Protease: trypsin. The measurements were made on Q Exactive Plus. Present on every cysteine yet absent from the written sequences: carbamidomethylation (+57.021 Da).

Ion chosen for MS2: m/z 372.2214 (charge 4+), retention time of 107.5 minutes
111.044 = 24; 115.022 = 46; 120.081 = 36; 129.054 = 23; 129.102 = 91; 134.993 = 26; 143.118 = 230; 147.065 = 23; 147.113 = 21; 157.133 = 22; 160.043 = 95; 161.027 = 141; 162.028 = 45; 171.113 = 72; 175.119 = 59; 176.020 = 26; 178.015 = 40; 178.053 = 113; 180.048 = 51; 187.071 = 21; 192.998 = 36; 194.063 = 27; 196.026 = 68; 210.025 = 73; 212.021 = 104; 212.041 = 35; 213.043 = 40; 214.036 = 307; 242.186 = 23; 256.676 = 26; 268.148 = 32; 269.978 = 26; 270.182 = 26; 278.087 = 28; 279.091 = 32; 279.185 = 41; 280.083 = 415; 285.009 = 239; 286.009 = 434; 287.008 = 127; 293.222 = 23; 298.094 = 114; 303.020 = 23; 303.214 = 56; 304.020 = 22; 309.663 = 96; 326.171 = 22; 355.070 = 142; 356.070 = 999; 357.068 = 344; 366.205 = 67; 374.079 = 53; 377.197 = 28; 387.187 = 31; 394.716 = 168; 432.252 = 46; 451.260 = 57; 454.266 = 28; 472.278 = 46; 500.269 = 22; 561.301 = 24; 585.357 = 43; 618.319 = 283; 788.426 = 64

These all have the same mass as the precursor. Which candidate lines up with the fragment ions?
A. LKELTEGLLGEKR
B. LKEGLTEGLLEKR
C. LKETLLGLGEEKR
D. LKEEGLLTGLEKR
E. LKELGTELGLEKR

C: LKETLLGLGEEKR. In terms of matched b and y ions, the counts are 6 for A, 4 for B, 13 for C, 5 for D and 4 for E.

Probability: 99%
What each peak is: y1 175.12, y2 303.21, y3 432.25, y4 561.30, y5 618.32, y5 2+ 309.66, y6 2+ 366.21, y7 788.43, y7 2+ 394.72, y8 2+ 451.26, b2 242.19, b4 472.28, b5 585.36, b4-H2O 454.27